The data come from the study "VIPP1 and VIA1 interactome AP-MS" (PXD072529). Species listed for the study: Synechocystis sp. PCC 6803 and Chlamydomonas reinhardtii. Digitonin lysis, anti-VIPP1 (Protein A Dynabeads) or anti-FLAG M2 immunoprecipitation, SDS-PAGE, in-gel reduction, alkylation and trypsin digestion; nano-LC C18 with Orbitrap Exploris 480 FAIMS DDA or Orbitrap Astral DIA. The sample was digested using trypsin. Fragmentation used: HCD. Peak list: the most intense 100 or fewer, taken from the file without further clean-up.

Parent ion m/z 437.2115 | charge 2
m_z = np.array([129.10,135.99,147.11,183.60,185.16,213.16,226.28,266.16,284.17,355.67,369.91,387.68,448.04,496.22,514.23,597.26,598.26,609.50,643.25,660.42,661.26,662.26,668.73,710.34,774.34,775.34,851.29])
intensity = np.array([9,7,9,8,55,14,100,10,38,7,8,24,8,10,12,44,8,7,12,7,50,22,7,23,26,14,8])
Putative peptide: VLM[Oxidation]DDHK
Est. probability: 0.99
Molecular formula: C36H60N10O13S
Calculated mass: 872.4062 Da
Precursor error: +2.6 ppm
Explained intensity: 71%
Bond coverage: 5 of 6
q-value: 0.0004
Stretches of unproven order: none
Annotated peaks:
y1-H2O	129.10
y1	147.11
a2	185.16
b2	213.16
y2-H2O	266.16
y2	284.17
y6-CH4SO^2	355.67
y6^2	387.68
y4-H2O	496.22
y4	514.23
y5-CH4SO	597.26
y5-CH4SO+i	598.26
y5-H2O	643.25
y5	661.26
y5+i	662.26
y6-CH4SO	710.34
y6	774.34
y6+i	775.34